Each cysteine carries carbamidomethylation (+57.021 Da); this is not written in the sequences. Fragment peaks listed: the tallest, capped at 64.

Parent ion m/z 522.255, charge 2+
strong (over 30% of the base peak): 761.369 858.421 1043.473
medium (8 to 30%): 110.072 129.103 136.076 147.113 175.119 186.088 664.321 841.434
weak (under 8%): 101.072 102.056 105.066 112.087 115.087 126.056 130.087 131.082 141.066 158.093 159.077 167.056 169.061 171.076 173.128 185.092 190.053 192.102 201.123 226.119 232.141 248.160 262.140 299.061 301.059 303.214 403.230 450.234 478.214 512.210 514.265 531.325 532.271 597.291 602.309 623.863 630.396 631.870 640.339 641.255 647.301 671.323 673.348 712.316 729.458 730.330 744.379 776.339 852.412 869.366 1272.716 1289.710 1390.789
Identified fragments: y1 (147.113), y2 (262.140), y4 (478.214), y6 (664.321), y7 (761.369), y8 (858.421), b2 (186.088), y1-H2O (129.103), y1-NH3 (130.087), b2-NH3 (169.061), a2 (158.093), int. PS (185.092), int. PPSVSE (597.291), E immonium (102.056)
Peptide call: ANPPSVSEDK
Confidence: almost certain, 99%
Mods: none
Formula: C43H70N12O18
Calculated monoisotopic mass: 1042.4931 Da
Intensity explained: 47%
Bond coverage: 6 of 9
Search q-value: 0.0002
From protein: Damage-control phosphatase ARMT1-like metal-binding domain-containing protein (Tb07.27E10.470, Q57ZG8)
Organism: Trypanosoma brucei
Measured neutral mass: 1042.495 Da
Stretches of unproven order: A1-N2, S5-V6, S7-E8

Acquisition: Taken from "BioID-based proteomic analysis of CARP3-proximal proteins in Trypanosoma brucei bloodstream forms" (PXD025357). Sample organism: Trypanosoma brucei. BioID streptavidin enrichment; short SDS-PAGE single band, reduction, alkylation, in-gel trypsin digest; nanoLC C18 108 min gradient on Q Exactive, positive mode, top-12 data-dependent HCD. Experimental condition: material: cells; time: bloodstream form. Digestion: trypsin. The instrument used was Q Exactive. These are deconvoluted peaks, so an ion of higher charge, the precursor included, can appear at its 1+ m/z.